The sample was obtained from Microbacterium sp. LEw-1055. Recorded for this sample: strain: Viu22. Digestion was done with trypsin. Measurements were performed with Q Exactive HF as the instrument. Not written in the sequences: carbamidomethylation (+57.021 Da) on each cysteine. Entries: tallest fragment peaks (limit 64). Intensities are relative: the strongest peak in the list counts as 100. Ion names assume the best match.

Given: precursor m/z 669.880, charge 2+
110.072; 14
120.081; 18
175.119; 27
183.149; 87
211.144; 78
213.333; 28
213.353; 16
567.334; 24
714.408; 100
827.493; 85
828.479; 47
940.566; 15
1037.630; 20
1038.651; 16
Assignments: {"110.072": "immonium H", "120.081": "immonium F", "175.119": "y1", "183.149": "PI-CO internal", "211.144": "PI internal", "567.334": "y5", "714.408": "y6", "827.493": "y7", "940.566": "y8", "1037.630": "y9"}
Ranking:
1) VSDPIIFGHVVR - high, 99%
Modified residues: none
Intensity explained: 81%
Backbone bonds with an ion: 6 of 11
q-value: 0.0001
Measured neutral mass: 1337.745 Da
Order taken from the database: V1-D3, G8-V11